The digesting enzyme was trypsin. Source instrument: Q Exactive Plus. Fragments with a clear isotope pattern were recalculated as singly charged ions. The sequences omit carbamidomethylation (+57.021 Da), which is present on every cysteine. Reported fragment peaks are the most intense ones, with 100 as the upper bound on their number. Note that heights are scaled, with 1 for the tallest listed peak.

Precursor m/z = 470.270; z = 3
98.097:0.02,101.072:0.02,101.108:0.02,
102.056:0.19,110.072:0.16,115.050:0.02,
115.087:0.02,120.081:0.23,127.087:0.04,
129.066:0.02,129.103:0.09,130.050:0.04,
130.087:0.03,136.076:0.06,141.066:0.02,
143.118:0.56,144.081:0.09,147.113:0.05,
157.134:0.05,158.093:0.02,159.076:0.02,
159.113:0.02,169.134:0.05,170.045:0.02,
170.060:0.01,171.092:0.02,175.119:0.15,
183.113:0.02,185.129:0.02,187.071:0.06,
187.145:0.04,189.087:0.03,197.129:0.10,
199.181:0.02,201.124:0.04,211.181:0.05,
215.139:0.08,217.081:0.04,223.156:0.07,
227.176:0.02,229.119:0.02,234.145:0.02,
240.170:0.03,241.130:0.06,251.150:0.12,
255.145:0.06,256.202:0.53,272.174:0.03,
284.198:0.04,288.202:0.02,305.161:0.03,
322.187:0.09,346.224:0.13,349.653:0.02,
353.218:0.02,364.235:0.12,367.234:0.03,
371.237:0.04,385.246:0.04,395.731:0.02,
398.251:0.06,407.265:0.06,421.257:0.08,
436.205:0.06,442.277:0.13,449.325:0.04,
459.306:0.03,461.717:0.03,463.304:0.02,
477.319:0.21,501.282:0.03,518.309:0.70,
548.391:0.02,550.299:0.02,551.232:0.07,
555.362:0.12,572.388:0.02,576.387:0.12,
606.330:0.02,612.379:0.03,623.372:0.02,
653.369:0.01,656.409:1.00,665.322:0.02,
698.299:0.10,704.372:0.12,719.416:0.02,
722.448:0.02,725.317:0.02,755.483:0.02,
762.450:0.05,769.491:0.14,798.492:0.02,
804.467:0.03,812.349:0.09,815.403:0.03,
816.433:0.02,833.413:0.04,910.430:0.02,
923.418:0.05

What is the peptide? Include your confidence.
HILIVEGEPVFR
Confidence: 0.99
Could also be: none close

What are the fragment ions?
102.056 imm. E | 110.072 imm. H | 120.081 imm. F | 158.093 y1-NH3 | 175.119 y1 | 223.156 a2 | 251.150 b2 | 305.161 y2-NH3 | 322.187 y2 | 346.224 b3-H2O | 353.218 b6^2+ | 364.235 b3 | 421.257 y3 | 449.325 a4 | 459.306 b4-H2O | 477.319 b4 | 501.282 y4-NH3 | 518.309 y4 | 548.391 a5 | 576.387 b5 | 704.372 y6 | 762.450 b7 | 815.403 y7-H2O | 833.413 y7

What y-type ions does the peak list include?
y1, y2, y3, y4, y6 and y7.